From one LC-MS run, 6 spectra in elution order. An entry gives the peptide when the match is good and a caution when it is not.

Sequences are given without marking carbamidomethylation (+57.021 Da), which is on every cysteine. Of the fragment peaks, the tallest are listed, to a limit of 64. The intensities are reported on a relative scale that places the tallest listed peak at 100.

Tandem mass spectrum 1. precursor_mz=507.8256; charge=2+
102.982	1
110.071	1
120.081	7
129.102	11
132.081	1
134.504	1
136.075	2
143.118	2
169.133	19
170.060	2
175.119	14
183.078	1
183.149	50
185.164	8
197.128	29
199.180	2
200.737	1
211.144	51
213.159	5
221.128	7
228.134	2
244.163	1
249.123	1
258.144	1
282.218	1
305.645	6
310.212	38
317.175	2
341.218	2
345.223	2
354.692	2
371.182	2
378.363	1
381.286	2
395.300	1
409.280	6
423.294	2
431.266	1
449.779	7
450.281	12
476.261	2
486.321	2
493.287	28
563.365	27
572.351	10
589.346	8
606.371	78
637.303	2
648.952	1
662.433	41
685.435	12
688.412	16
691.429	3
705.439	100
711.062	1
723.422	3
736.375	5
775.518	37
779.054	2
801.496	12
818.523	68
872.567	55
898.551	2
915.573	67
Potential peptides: {"VPLVIFK(carb)R": "90%"}
Matched intensity: 70%
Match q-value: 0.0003
Order not fixed by the main ion series: F6-K7
Fragment assignments: {"y5": 705.439, "y4": 606.371, "y6": 818.523, "y7": 915.573, "int PL": 211.144, "int PL-CO": 183.149, "b3": 310.212, "b2": 197.128, "y3": 493.287, "a2": 169.133, "y5-NH3": 688.412, "y1": 175.119, "y6-NH3": 801.496, "y4-NH3": 589.346, "int LV-CO": 185.164, "y7-NH3++": 449.779, "Imm-F": 120.081, "b4": 409.280, "int LV": 213.159, "y3-NH3": 476.261, "int PLVI": 423.294, "a4": 381.286, "y7-NH3": 898.551, "a3": 282.218}

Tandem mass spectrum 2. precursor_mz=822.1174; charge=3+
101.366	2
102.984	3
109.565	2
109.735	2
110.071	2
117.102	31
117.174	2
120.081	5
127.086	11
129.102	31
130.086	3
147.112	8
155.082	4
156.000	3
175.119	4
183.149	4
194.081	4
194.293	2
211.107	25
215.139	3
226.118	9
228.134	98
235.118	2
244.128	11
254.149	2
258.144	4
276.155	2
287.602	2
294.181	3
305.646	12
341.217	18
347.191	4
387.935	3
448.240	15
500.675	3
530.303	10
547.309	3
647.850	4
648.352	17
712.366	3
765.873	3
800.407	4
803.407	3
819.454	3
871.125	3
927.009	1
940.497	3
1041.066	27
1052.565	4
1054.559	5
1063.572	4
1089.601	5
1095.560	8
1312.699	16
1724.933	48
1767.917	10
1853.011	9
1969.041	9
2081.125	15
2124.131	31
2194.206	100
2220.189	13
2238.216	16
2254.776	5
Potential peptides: {"VQILDKPGPPGGPIEFK(carb)TVTAEK": "85%"}
Matched intensity: 41%
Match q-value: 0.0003
Order not fixed by the main ion series: V1-Q2, L4-K6, P7-I14, E15-F16
Fragment assignments: {"b2": 228.134, "y20": 2124.131, "y1-H2O": 129.102, "b2-NH3": 211.107, "b3": 341.217, "y6": 648.352, "y4": 448.240, "y21-NH3": 2220.189, "y17": 1767.917, "y1": 147.112, "y9": 1095.560, "Imm-F": 120.081, "y3": 347.191, "y2-H2O": 258.144, "y5": 547.309, "y7": 819.454, "y1-NH3": 130.086, "y2": 276.155}

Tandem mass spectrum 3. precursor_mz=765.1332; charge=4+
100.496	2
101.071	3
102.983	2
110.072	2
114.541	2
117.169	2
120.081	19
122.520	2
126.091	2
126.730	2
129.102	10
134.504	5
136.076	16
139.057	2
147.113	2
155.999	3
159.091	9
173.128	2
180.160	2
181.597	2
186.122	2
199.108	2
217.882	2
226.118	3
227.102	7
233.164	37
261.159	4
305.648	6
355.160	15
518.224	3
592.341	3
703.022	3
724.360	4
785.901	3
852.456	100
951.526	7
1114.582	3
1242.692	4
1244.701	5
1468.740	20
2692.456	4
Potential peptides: {"FIWTNHK(ac)FNVSATPEQYVPYSTTRK at M+1": "50%", "FIWTNHK(ac)FN(deam)VSATPEQYVPYSTTRK": "20%", "FIWTN(deam)HK(ac)FNVSATPEQYVPYSTTRK": "20%"}
The 1 Da shift has two readings: isotope or deamidation.
Fragment assignments (best match): {"y7": 852.456, "a2": 233.164, "y12": 1468.740, "Imm-F": 120.081, "Imm-Y": 136.076, "int PEQ": 355.160, "y1-H2O": 129.102, "Imm-W": 159.091, "y8": 951.526, "int PE": 227.102, "b2": 261.159, "y9": 1114.582, "Imm-Q": 101.071, "y5": 592.341, "int PEQY": 518.224, "int TP": 199.108, "Imm-K(ac)-NH3": 126.091, "y1": 147.113, "Imm-H": 110.072}

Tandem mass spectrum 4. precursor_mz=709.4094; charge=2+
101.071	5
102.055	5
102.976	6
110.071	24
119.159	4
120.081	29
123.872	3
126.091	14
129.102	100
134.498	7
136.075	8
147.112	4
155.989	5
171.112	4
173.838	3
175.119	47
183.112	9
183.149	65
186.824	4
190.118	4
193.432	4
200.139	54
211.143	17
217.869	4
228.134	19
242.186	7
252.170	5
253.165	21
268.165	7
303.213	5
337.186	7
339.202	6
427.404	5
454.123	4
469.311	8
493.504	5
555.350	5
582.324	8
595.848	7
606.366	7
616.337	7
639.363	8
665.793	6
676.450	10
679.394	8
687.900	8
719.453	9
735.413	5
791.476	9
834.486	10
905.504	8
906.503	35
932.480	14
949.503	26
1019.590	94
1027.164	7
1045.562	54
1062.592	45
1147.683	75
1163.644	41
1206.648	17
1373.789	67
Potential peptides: {"NLKLDDLFLK(carb)R": "40%"}
Fragment assignments: {"a2": 200.139, "y8-NH3": 1045.562, "y1": 175.119, "y8": 1062.592, "Imm-F": 120.081, "y7": 949.503, "b2": 228.134, "y7-NH3": 932.480, "y6": 834.486, "y5": 719.453, "b4": 469.311, "y9++": 595.848, "y4": 606.366, "b3-NH3": 339.202}

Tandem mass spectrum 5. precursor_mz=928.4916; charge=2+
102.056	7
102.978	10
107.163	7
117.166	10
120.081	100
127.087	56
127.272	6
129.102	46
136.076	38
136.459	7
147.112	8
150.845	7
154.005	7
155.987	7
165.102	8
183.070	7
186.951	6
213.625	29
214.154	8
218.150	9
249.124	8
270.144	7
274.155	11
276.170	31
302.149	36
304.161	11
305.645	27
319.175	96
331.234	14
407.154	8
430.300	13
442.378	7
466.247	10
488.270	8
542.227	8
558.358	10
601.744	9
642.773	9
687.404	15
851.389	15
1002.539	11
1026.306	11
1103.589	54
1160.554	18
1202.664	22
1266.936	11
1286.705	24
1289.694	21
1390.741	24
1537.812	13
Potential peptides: {"FK(ac)FTSVTDSLEQVLAK at M+1": "99%"}
Matched intensity: 39%
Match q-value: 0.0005
Order not fixed by the main ion series: F1-K2, D8-L10
Fragment assignments: {"Imm-F": 120.081, "y10": 1103.589, "y1-H2O": 129.102, "y13": 1390.741, "y11": 1202.664, "y12": 1289.694, "y6": 687.404, "y3": 331.234, "y14": 1537.812, "y4": 430.300, "y9": 1002.539, "y5": 558.358, "y2": 218.150, "y1": 147.112, "Imm-E": 102.056}

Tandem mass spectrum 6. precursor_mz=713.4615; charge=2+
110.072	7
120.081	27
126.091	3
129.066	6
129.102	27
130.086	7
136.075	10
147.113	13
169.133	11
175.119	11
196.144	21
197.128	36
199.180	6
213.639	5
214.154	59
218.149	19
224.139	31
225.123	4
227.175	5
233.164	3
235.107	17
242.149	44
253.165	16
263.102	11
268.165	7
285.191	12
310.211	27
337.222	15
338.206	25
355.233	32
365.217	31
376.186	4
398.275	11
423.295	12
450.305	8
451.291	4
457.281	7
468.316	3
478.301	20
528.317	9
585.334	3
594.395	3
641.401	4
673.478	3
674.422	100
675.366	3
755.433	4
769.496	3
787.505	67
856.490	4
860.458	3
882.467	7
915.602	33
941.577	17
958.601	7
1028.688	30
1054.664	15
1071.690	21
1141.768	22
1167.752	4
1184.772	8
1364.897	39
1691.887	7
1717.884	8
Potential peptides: {"QLILK(carb)LPVIFAK": "90%"}
Matched intensity: 71%
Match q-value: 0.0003
Order not fixed by the main ion series: Q1-L2, P7-V8
Fragment assignments: {"y6": 674.422, "y7": 787.505, "a2": 214.154, "b2": 242.149, "int PV": 197.128, "b3": 355.233, "b2-H2O": 224.139, "y3": 365.217, "int LPV": 310.211, "Imm-F": 120.081, "y1-H2O": 129.102, "b3-NH3": 338.206, "y9": 1071.690, "y4": 478.301, "y2": 218.149, "y8-NH3": 941.577, "b3-H2O": 337.222, "y9-NH3": 1054.664, "y1": 147.113, "int LPVI": 423.295, "int LK(carb)": 285.191, "int ILK(carb)": 398.275, "int PV-CO": 169.133, "int PVIFA": 528.317, "y10": 1184.772, "b4-H2O": 450.305, "int PVIF": 457.281, "y8": 958.601, "y1-NH3": 130.086, "int LI-CO": 199.180, "int LI": 227.175, "y10-NH3": 1167.752, "b4-NH3": 451.291, "b2-NH3": 225.123, "b4": 468.316}

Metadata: The sample is from Mus musculus. The sample: genotype: PABPN1 knockdown (shRNA); extract: acetyl-lysine peptide enrichment. Digestion was done with trypsin. Instrument used: Q Exactive.